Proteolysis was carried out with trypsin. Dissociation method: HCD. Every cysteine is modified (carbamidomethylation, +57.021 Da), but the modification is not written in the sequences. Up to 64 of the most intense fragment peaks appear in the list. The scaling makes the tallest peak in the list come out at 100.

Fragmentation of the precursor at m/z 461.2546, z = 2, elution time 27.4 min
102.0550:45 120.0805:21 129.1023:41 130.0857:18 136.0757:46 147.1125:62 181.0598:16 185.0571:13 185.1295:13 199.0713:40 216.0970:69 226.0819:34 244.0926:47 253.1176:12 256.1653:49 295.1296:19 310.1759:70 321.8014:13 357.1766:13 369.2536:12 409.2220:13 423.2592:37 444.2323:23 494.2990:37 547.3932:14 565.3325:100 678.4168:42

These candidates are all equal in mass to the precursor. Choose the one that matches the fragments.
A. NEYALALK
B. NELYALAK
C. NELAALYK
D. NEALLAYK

Answer: C

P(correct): 99%
Fragment assignments: {"102.0550": "Imm-E", "129.1023": "y1-H2O", "130.0857": "y1-NH3", "136.0757": "Imm-Y", "147.1125": "y1", "185.1295": "int LA", "216.0970": "a2", "226.0819": "b2-H2O", "244.0926": "b2", "256.1653": "int LAA", "310.1759": "y2", "357.1766": "b3", "423.2592": "y3", "494.2990": "y4", "565.3325": "y5", "678.4168": "y6"}